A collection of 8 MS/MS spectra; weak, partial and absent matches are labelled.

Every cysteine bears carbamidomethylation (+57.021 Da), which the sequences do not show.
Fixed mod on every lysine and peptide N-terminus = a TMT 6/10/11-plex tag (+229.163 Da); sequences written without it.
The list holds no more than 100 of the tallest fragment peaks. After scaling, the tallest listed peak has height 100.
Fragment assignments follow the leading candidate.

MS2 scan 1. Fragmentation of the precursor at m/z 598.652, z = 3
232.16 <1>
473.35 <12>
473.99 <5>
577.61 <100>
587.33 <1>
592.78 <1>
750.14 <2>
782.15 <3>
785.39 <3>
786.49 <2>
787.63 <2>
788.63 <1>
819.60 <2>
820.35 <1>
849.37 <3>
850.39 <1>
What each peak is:
- y2, 232.16
- y7++, 473.35
- b3, 587.33
- b5, 849.37
- b10++, 782.15
- b5 isotope, 850.39
Leading candidate: EVEM(ox)DAVGKEGR
Confidence: 90%
Bond coverage: 3 of 11
Organism: Rattus norvegicus
Residues the ladder does not order: E1-E3, M4-D5, A6-E10, G11-R12

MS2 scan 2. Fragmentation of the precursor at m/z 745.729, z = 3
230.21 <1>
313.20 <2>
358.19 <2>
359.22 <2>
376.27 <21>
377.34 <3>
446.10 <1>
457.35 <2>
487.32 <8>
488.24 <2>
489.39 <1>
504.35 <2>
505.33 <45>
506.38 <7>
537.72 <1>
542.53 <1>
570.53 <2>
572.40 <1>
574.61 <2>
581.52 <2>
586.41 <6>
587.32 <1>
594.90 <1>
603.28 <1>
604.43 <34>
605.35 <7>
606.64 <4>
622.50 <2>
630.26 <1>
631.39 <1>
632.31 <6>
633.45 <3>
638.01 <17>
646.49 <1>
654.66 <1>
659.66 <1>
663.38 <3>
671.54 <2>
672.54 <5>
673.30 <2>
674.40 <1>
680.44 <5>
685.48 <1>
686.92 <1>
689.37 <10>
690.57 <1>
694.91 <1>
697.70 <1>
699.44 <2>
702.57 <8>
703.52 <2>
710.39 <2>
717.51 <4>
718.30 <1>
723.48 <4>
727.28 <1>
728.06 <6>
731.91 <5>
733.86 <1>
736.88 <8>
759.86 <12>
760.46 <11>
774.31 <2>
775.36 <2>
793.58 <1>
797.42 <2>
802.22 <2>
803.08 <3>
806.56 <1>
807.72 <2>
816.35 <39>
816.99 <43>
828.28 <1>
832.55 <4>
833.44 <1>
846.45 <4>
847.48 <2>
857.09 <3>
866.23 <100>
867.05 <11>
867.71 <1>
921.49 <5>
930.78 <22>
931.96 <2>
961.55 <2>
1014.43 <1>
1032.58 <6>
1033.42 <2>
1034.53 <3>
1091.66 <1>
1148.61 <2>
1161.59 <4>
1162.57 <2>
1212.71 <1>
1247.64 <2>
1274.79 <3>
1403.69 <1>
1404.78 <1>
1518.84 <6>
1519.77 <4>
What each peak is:
- y1, 376.27
- y2, 505.33
- y3, 604.43
- y4, 717.51
- y5, 832.55
- b3, 632.31
- b5, 846.45
- b7, 1032.58
- b8, 1161.59
- b8++, 581.52
- b9, 1274.79
- b9++, 638.01
- b10++, 702.57
- b11, 1518.84
- b11++, 759.86
- b12++, 816.35
- b13++, 866.23
- b14++, 930.78
- y1-H2O, 358.19
- y2-H2O, 487.32
- y3-H2O, 586.41
- y11-H2O++, 736.88
- b13-H2O++, 857.09
- b14-H2O++, 921.49
- y1 isotope, 377.34
- y2-H2O isotope, 488.24
- y2 isotope, 506.38
- y3-H2O isotope, 587.32
- y3 isotope, 605.35
- b3 isotope, 633.45
- y5 isotope, 833.44
- b5 isotope, 847.48
- b7 isotope, 1033.42
- b8 isotope, 1162.57
- b11 isotope, 1519.77
Leading candidate: ESWLTGEEIEDIVEK
Confidence: 99%
Bond coverage: 10 of 14
Organism: Rattus norvegicus
Residues the ladder does not order: E1-W3, L4-T5, G6-E7

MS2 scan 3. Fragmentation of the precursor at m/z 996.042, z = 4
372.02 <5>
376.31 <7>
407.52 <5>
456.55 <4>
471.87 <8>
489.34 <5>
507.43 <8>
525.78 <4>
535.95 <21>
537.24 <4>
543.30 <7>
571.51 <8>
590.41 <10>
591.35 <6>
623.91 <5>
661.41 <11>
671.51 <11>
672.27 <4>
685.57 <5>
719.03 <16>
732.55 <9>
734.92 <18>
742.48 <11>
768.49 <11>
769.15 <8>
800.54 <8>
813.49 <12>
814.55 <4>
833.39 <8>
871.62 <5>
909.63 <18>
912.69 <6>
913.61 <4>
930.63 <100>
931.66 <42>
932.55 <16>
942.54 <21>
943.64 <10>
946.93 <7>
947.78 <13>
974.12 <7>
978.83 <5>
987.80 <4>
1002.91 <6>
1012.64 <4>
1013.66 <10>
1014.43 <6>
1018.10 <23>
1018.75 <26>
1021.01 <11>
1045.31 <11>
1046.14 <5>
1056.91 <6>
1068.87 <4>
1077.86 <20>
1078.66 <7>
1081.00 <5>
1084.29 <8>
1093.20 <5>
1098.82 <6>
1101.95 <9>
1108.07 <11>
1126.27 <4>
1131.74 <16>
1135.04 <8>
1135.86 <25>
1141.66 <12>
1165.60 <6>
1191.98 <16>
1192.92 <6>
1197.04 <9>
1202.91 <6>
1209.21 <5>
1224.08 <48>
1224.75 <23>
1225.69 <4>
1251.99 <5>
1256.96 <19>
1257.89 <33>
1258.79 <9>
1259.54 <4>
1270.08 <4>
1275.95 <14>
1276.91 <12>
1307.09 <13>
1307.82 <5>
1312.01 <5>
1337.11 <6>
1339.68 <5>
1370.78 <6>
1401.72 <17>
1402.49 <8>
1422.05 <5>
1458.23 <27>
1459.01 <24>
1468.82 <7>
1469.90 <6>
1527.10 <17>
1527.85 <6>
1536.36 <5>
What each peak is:
- y1, 376.31
- y2, 489.34
- y3, 590.41
- y4, 661.41
- y5, 732.55
- y7, 930.63
- y12++, 768.49
- y15++, 1077.86
- y15+++, 719.03
- y17++, 1191.98
- y19++, 1307.09
- b3, 543.30
- b4, 671.51
- b5, 742.48
- b6, 813.49
- b7, 942.54
- b8, 1013.66
- b10, 1141.66
- b13, 1468.82
- b18++, 1045.31
- b19++, 1224.08
- b22++, 1401.72
- b23++, 1458.23
- b24+++, 1018.10
- b26+++, 1084.29
- y7-H2O, 912.69
- b6 isotope, 814.55
- y7 isotope, 931.66
- b7 isotope, 943.64
- b13 isotope, 1469.90
Leading candidate: EALQAAEAGADLVMLDNFKPEELHPTAATLK
Confidence: 99%
Bond coverage: 21 of 30
Organism: Rattus norvegicus
Residues the ladder does not order: E1-L3, G9-A10, D11-L12, L15-D16, N17-F18, P20-E22, P25-T26

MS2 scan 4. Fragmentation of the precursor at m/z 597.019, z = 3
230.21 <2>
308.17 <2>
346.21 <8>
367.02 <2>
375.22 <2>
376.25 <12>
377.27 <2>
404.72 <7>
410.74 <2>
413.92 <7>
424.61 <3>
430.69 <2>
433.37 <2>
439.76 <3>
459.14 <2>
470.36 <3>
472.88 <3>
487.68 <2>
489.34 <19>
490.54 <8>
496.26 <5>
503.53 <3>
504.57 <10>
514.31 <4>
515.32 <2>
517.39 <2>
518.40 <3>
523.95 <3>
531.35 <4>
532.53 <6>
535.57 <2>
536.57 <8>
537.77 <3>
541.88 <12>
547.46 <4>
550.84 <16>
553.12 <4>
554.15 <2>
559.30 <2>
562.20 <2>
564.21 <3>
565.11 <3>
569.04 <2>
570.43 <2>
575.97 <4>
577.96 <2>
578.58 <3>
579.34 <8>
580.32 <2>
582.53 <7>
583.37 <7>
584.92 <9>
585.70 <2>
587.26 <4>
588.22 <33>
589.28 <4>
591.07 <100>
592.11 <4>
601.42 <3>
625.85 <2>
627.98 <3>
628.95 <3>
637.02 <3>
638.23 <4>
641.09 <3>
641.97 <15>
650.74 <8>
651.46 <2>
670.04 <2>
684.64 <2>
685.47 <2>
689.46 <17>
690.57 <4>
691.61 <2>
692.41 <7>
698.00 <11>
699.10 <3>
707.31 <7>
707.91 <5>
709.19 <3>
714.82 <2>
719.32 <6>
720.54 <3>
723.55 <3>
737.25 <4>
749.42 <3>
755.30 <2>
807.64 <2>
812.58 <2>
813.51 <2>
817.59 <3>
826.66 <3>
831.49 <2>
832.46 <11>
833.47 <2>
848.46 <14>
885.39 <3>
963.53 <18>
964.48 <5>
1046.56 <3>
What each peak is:
- y1, 376.25
- y2, 489.34
- y4, 689.46
- b3, 459.14
- b5, 719.32
- b6, 832.46
- b7, 963.53
- b8++, 550.84
- b10++, 650.74
- y3-H2O, 570.43
- b8-H2O++, 541.88
- b10-H2O++, 641.97
- y3 or b4-H2O, 588.22
- parent-H2O+++, 591.07
- y1 isotope, 377.27
- y2 isotope, 490.54
- y4 isotope, 690.57
- b6 isotope, 833.47
- b7 isotope, 964.48
Leading candidate: DGGFLLMHTVLK
Confidence: 99%
Bond coverage: 7 of 11
Organism: Rattus norvegicus
Residues the ladder does not order: D1-G3, F4-L5, T9-V10

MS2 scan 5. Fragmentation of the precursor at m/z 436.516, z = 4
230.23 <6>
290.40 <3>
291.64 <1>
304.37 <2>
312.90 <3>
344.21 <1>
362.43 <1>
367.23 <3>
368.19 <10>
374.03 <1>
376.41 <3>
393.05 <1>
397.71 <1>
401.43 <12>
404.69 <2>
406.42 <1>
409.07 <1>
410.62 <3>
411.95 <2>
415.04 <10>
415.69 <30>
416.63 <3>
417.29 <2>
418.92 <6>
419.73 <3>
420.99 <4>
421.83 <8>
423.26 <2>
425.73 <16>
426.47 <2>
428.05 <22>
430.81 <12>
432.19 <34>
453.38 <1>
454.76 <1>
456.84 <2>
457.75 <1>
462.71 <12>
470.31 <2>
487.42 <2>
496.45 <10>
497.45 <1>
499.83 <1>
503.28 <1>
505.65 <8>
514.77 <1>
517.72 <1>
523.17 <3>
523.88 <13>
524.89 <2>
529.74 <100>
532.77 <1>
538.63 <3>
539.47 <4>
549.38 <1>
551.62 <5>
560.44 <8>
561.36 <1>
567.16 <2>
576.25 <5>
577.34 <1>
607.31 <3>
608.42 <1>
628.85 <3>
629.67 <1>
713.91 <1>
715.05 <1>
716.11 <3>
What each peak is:
- y1, 376.41
- y4++, 496.45
- y5++, 560.44
- y6++, 628.85
- b6++, 505.65
- b2-NH3, 470.31
- b3-NH3, 607.31
- parent-H2O++++, 432.19
- b3-NH3 isotope, 608.42
Leading candidate: RTHQEEKK
Confidence: 99%
Bond coverage: 5 of 7
Organism: Rattus norvegicus
Residues the ladder does not order: R1-T2

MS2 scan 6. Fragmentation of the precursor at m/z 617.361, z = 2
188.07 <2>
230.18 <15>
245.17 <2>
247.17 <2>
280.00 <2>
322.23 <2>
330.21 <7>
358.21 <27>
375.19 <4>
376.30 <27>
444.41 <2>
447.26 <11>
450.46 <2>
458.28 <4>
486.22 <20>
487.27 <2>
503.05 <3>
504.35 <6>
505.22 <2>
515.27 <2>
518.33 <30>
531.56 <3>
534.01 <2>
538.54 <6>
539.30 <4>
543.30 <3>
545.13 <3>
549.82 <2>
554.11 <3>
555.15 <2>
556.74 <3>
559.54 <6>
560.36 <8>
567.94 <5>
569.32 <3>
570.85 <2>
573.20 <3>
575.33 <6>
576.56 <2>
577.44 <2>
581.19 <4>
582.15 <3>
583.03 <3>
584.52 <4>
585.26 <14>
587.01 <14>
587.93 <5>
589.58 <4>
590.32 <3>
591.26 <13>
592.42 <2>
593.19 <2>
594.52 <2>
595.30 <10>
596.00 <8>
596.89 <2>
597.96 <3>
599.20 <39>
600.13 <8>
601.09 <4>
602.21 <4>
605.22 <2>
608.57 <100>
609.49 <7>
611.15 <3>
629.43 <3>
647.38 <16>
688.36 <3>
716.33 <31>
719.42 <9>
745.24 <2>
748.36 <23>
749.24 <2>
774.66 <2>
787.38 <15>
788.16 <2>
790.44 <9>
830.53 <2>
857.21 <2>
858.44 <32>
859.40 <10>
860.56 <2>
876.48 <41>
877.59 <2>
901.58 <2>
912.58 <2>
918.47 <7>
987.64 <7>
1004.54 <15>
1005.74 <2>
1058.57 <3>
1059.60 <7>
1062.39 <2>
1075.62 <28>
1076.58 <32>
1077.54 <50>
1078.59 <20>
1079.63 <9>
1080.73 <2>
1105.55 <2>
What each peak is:
- y1, 376.30
- y2, 447.26
- y3, 518.33
- y4, 647.38
- y5, 748.36
- y6, 876.48
- b1, 358.21
- b2, 486.22
- b4, 716.33
- b5, 787.38
- b6, 858.44
- y4-H2O, 629.43
- b3-H2O, 569.32
- a1, 330.21
- a2, 458.28
- a4, 688.36
- parent-H2O++, 608.57
- b2 isotope, 487.27
- y5 isotope, 749.24
- y6 isotope, 877.59
Leading candidate: QQTEAAK
Confidence: 99%
Bond coverage: 6 of 6
Organism: Rattus norvegicus
Residues the ladder does not order: none

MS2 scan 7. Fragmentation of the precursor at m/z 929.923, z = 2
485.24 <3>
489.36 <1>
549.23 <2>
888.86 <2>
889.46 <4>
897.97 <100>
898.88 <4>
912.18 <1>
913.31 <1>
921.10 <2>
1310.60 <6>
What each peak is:
- y4, 489.36
- y11, 1310.60
- b3, 549.23
- parent-H2O++, 921.10
Leading candidate: M(ox)GDTYQNVSENAER
Confidence: 60%

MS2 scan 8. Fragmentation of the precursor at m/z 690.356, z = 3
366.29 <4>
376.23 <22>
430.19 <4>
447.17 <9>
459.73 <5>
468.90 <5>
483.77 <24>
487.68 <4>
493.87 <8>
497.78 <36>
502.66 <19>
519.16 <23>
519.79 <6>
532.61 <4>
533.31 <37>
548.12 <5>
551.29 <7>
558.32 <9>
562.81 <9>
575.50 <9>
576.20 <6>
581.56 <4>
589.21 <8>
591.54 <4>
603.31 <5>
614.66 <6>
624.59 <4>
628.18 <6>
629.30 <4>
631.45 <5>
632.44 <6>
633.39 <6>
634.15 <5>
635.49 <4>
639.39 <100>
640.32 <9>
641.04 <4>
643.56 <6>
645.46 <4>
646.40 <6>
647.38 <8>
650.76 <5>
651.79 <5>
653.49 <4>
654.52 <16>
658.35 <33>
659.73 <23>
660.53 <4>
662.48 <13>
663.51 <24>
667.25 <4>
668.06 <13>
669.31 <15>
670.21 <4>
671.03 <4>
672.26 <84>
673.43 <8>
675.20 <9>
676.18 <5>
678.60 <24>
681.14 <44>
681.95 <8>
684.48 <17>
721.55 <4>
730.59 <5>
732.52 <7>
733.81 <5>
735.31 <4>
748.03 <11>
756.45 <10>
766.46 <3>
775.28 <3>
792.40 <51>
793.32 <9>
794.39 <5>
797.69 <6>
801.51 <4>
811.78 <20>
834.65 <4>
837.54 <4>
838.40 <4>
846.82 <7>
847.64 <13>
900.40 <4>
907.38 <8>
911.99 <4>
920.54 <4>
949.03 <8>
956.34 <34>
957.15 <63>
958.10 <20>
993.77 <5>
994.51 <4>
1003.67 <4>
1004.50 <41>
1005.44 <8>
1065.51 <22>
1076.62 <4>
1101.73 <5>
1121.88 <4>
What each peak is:
- y1, 376.23
- y2, 447.17
- y3, 575.50
- y4, 735.31
- y5, 792.40
- y6, 907.38
- y7, 1004.50
- y7++, 502.66
- b4, 994.51
- b4++, 497.78
- b5, 1065.51
- b5++, 533.31
- b7++, 639.39
- b8++, 668.06
- b9++, 748.03
- b10++, 811.78
- b11++, 847.64
- y3-NH3, 558.32
- parent-H2O+++, 684.48
- y5 isotope, 793.32
- y7 isotope, 1005.44
Leading candidate: KCSCAPDGCQAK
Confidence: 99%
Bond coverage: 8 of 11
Organism: Rattus norvegicus
Residues the ladder does not order: K1-C4

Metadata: Species sampled: Rattus norvegicus. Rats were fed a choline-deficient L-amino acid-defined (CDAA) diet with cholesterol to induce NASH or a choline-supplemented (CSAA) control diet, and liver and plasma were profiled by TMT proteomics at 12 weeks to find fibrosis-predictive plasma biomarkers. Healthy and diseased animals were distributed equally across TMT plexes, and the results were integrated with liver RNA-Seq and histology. Sample details: strain: Han Wistar (RjHan:WI); time: 12 weeks on diet; diet: CDAA and CSAA animals mixed in one TMT plex. For digestion, trypsin was used. Mass spectrometer Orbitrap Fusion Lumos, fragmentation CID. Fragments were measured at unit resolution, so match them within 0.5 m/z.